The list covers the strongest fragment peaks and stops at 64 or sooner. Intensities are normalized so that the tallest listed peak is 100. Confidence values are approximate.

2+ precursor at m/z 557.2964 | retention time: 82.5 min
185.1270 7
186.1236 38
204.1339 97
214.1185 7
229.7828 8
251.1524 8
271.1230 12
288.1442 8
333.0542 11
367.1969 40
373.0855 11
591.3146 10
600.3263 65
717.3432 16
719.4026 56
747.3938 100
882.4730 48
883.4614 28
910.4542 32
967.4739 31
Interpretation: MRQIAFYGK
Conf.: secure
Modified residues: none | Elemental formula: C51H80N14O12S | Monoisotopic mass: 1112.5801 Da | Explained intensity: 77% | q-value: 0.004 | Order taken from the database: M1-R2, Q3-A5
Annotated peaks: 747.3938 (b6), 204.1339 (y2), 600.3263 (b5), 719.4026 (a6), 367.1969 (y3), 186.1236 (y2-H2O), 910.4542 (b7), 967.4739 (b8), 271.1230 (b2-NH3), 288.1442 (b2), 185.1270 (int IA)

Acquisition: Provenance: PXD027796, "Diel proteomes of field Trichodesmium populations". Recorded for this sample: organism: Trichodesmium; material: colonies of mixed morphology; setting: open ocean surface, subtropical Atlantic; extract: SDS protein extract, tryptic digest. Proteins were proteolysed with trypsin. Acquired on Q Exactive HF.